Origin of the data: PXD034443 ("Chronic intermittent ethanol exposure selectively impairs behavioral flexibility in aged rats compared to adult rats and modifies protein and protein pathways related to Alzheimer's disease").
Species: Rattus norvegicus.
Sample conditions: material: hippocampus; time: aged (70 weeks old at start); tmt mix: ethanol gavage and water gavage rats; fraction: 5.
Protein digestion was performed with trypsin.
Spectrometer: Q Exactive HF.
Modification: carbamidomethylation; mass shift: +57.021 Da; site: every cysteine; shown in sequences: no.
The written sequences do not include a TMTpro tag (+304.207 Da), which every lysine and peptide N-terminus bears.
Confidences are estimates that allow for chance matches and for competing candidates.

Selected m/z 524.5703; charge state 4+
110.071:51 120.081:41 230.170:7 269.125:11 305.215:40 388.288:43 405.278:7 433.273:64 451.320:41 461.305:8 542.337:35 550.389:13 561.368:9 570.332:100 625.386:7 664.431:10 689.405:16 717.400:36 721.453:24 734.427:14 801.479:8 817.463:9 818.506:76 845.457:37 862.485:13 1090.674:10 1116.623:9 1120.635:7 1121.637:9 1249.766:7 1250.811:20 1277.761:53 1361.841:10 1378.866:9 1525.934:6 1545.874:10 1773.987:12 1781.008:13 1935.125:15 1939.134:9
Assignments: y1 (451.320) | y2 (550.389) | y3 (664.431) | y4 (721.453) | y5 (818.506) | y6 (1250.811) | y7 (1378.866) | y8 (1525.934) | b1 (433.273) | b2 (570.332) | b3 (717.400) | b4 (845.457) | b5 (1277.761) | b8 (1545.874) | y5-NH3 (801.479) | y7-NH3 (1361.841) | a1 (405.278) | a2 (542.337) | a3 (689.405) | a4 (817.463) | a5 (1249.766) | internal-PGN (269.125) | internal-QK (561.368) | immonium H (110.071) | immonium F (120.081) | tag ion (305.215)
Best candidate: QHFQKPGNVK
Probability correct: 0.99
Other possibilities: none close
Mods: only the fixed ones
Elemental formula: C77[13C]21H158N20[15N]6O23
Monoisotopic mass: 2094.2520 Da
Bond coverage: 9 of 9
Source protein: MICOS complex subunit (Apoo, M0R7V3)
Protein positions: 183-192
Observed mass: 2094.252 Da
Stretches of unproven order: none